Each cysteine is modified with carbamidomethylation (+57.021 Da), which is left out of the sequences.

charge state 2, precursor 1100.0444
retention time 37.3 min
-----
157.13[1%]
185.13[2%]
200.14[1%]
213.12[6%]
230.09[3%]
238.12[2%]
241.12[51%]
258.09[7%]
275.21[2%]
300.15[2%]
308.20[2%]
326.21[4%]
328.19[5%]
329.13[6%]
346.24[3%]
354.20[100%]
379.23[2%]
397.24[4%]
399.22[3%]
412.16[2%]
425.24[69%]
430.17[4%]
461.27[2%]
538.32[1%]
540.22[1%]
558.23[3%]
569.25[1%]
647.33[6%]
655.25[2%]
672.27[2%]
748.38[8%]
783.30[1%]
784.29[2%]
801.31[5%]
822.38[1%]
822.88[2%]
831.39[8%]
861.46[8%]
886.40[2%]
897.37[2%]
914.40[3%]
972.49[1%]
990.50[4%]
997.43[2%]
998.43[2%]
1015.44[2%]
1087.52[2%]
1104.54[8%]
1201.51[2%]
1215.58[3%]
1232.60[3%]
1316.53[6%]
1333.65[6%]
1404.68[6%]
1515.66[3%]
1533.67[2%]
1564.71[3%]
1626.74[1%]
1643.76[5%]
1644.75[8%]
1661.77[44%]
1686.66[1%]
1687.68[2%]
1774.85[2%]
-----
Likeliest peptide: [Delta:H(2)C(2)]-VDIAIPCATQNELTGEDAKK
Assignment confidence: fairly confident, 90%
Other possibilities: none in contention
Mods: an acetaldehyde adduct on the N-terminus; Calculated monoisotopic mass: 2198.0889 Da; Precursor error: -6.7 ppm; Share of listed intensity explained: 87%; Bonds covered: 16 of 19; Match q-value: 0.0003; Taxon: Flavobacterium johnsoniae; Neutral mass: 2198.074 Da; Residues whose order the peaks leave open: V1-D2, G15-E16
Explained peaks: 275.21 y2 | 346.24 y3 | 461.27 y4 | 647.33 y6 | 748.38 y7 | 861.46 y8 | 990.50 y9 | 1104.54 y10 | 1232.60 y11 | 1333.65 y12 | 1404.68 y13 | 1564.71 y14 | 1661.77 y15 | 831.39 y15(2+) | 1774.85 y16 | 241.12 b2 | 354.20 b3 | 425.24 b4 | 538.32 b5 | 972.49 y9-18 | 1087.52 y10-17 | 1215.58 y11-17 | 1643.76 y15-18 | 1644.75 y15-17 | 822.38 y15-18(2+) | 822.88 y15-17(2+) | 213.12 a2 | 326.21 a3 | 397.24 a4 | 157.13 internal IA-28 | 185.13 internal IA | 200.14 internal AK | 230.09 internal PC-28 | 258.09 internal PC | 300.15 internal DIA | 329.13 internal PCA | 430.17 internal PCAT | 558.23 internal PCATQ | 672.27 internal PCATQN

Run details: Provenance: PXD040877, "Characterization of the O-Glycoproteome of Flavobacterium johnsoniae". Sample source (organism): Flavobacterium johnsoniae UW101. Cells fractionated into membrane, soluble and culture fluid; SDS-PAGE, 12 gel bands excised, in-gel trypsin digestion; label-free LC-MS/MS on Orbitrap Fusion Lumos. The sample: strain: UW101; material: soluble fraction; extract: SDS-PAGE gel bands, trypsin digest. Digestion protease: trypsin. Acquisition instrument: Orbitrap Fusion Lumos.